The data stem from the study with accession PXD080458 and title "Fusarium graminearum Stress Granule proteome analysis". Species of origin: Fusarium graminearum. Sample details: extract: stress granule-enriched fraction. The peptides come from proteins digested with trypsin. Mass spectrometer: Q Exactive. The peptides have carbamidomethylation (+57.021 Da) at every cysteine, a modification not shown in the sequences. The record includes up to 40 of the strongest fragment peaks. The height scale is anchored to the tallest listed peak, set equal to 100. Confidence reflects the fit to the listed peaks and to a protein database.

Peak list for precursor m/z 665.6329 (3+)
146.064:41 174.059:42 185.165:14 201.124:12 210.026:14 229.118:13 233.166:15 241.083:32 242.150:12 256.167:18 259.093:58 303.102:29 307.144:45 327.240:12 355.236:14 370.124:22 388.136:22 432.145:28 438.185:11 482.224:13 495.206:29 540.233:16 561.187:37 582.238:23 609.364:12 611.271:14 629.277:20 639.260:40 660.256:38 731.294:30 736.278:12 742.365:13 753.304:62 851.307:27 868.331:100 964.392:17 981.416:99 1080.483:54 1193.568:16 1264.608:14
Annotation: 307.144 y2 | 438.185 y3 | 495.206 y4 | 582.238 y5 | 639.260 y6 | 753.304 y7 | 868.331 y8 | 981.416 y9 | 1080.483 y10 | 1193.568 y11 | 1264.608 y12 | 174.059 b1 | 303.102 b2 | 432.145 b3 | 561.187 b4 | 660.256 b5 | 731.294 b6 | 736.278 y7-NH3 | 851.307 y8-NH3 | 964.392 y9-NH3 | 146.064 a1 | 201.124 EV-CO internal | 229.118 EV internal | 241.083 EE-H2O internal | 242.150 VAA internal | 256.167 AAL internal | 259.093 EE internal | 355.236 VAAL internal | 370.124 EEE-H2O internal | 388.136 EEE internal
Potential peptides:
- [Acetyl]-MEEEVAALVIDNGSGMCK | 99%
Modifications: acetylation on the N-terminus
Theoretical neutral mass: 1993.8795 Da
Mass error: -1.3 ppm
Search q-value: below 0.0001
Protein: Uncharacterized protein (FUG_LOCUS421443, A0A2H3HM62)
Residues: 1-18
Taxon: Gibberella zeae
Neutral mass: 1993.877 Da